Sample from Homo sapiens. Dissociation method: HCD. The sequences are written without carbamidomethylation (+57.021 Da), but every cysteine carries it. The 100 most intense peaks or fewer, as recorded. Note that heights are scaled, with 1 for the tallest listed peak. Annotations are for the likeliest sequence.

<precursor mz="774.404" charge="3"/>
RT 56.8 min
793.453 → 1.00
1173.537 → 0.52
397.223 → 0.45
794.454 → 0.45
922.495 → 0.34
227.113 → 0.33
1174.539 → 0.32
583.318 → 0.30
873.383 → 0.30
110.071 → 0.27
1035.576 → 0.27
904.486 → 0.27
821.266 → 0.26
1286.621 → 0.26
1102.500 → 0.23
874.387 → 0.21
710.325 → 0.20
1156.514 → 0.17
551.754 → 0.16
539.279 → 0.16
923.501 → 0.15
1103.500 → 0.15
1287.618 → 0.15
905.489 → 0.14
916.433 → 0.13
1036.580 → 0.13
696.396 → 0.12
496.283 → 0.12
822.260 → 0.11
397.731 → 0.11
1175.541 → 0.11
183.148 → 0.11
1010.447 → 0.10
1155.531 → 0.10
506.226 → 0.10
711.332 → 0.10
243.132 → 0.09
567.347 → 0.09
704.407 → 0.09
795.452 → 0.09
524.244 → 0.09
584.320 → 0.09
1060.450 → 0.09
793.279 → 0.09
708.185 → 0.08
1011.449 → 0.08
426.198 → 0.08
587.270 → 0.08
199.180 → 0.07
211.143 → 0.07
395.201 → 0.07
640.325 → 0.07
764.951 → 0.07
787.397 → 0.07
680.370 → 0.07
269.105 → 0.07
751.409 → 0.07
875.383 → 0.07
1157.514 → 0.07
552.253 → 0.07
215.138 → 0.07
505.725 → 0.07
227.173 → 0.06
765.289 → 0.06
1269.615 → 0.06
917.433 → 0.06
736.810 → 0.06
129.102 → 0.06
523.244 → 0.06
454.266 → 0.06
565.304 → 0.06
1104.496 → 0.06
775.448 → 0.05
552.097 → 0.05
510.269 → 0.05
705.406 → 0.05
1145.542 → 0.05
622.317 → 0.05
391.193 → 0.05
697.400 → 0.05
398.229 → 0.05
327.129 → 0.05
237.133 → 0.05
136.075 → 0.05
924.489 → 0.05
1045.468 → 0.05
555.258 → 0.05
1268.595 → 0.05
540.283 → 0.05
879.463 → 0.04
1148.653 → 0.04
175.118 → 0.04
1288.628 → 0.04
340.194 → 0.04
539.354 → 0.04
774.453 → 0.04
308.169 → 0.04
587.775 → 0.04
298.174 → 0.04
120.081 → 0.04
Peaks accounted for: 227.113 (y2); 340.194 (y3); 397.223 (y4); 496.283 (y5); 583.318 (y6); 696.396 (y7); 793.453 (y8); 922.495 (y9); 1035.576 (y10); 1148.653 (y11); 211.143 (b2); 539.279 (b5); 640.325 (b6); 787.397 (b7); 916.433 (b8); 1045.468 (b9); 1102.500 (b10); 1173.537 (b11); 1286.621 (b12); 565.304 (y6-H2O); 904.486 (y9-H2O); 622.317 (b6-H2O); 1155.531 (b11-H2O); 1156.514 (b11-NH3); 1268.595 (b12-H2O); 183.148 (a2); 298.174 (a3); 1145.542 (a11); 199.180 (int. LI-CO); 215.138 (int. IE-CO); 227.173 (int. LI); 243.132 (int. IE); 308.169 (int. GIH); 327.129 (int. PDN); 426.198 (int. PDNV); 454.266 (int. PLSVG); 567.347 (int. PLSVGI); 110.071 (imm H); 120.081 (imm F); 398.229 (y4 iso1); 540.283 (b5 iso1); 584.320 (y6 iso1); 697.400 (y7 iso1); 794.454 (y8 iso1); 795.452 (y8 iso2); 905.489 (y9-H2O iso1); 917.433 (b8 iso1); 923.501 (y9 iso1); 1036.580 (y10 iso1); 1103.500 (b10 iso1); 1104.496 (b10 iso2); 1157.514 (b11-NH3 iso1); 1174.539 (b11 iso1); 1175.541 (b11 iso2); 1287.618 (b12 iso1); 1288.628 (b12 iso2)
ID: LPDNVTFEEGALIEPLSVGIHA
Posterior probability: 98%
PTMs: none
Elemental formula: C105H165N25O34
Calculated monoisotopic mass: 2320.1951 Da
From protein: Sorbitol dehydrogenase (SORD, Q00796)
Residues: 143-164
Order taken from the database: L1-P2, D3-V5, H21-A22